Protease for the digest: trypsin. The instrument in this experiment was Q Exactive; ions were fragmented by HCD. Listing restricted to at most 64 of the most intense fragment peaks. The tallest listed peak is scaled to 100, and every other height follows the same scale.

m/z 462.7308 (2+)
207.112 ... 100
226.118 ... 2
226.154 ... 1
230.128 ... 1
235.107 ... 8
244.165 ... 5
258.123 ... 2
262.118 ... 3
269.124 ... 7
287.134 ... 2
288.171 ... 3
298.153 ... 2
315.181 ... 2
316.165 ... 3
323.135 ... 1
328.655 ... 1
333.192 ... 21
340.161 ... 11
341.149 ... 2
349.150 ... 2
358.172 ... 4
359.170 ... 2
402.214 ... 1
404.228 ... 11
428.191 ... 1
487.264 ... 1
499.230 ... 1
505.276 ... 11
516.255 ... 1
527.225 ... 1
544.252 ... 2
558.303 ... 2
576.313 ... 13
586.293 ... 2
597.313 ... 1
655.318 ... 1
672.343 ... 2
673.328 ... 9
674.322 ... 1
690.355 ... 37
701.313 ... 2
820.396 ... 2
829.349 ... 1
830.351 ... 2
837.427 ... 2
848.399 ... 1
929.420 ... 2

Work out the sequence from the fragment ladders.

With m/z 462.7308 and charge 2+, the precursor has a neutral mass of 923.447 Da.

Stepping through the y ions from the C-terminus, beginning from water plus a proton (19.018):
y2 333.192: +314.174 = possibly K + W (order not shown)
y3 404.228: +71.036 = A
y4 505.276: +101.048 = T
y5 576.313: +71.037 = A
y6 690.355: +114.042 = N
y7 837.427: +147.072 = F
What is left from the last y ion to MH+: 87.03 = S

We read the b series from the N-terminus, starting from a proton (1.007):
b2 235.107: +234.100 = possibly A + Y, or F + S, or H + P (order not shown)
b3 349.150: +114.043 = N

Sequence with mass gaps: SFNATA[314.174 Da].

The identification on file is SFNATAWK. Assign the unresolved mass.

- WK: calculated 314.174, observed 314.174
Total: 923.450 Da calculated, 923.447 Da from the precursor.

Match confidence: confident, 99%
Fragment annotation:
- a2, 207.112
- int. AW-CO, 230.128
- b2, 235.107
- int. AW, 258.123
- int. FN, 262.118
- int. NAT-H2O, 269.124
- int. NAT, 287.134
- y2-H2O, 315.181
- y2-NH3, 316.165
- y2, 333.192
- b3, 349.150
- int. NATA, 358.172
- int. TAW, 359.170
- y3, 404.228
- y4-H2O, 487.264
- y4, 505.276
- y5-H2O, 558.303
- y5, 576.313
- y6-H2O, 672.343
- y6-NH3, 673.328
- y6, 690.355
- y7-NH3, 820.396
- y7, 837.427